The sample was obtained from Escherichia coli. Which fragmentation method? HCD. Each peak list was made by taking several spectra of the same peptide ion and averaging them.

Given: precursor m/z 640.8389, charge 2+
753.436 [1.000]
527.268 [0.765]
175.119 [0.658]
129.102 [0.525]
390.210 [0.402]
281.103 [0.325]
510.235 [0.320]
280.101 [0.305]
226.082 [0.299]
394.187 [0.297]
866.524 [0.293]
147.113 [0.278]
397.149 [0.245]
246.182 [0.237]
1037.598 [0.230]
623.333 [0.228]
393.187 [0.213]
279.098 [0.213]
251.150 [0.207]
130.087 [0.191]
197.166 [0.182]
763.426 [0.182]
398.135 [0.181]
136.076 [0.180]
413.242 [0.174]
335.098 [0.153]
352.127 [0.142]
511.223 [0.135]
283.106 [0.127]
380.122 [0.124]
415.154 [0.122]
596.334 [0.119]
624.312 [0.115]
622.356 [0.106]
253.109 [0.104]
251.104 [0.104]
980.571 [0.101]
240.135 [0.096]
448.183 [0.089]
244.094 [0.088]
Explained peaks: 175.119 (y1); 226.082 (b2-H2O); 244.094 (b2); 251.150 (int. LH); 283.106 (b3-H2O); 390.210 (y3); 397.149 (b4-H2O); 398.135 (b4-NH3); 415.154 (b4); 510.235 (b5-H2O); 511.223 (b5-NH3); 527.268 (y4); 622.356 (y5-H2O); 624.312 (b6-NH3); 753.436 (y6); 866.524 (y7); 980.571 (y8); 1037.598 (y9)
Proposed peptides:
#1 ENGNIILHTNR [99%]
Formula: C53H89N19O18 | Theoretical neutral mass: 1279.6633 Da | Share of listed intensity explained: 55% | Source protein: Thioredoxin reductase (trxB, P0A9P4) | Order not fixed by the main ion series: E1-N2, T9-N10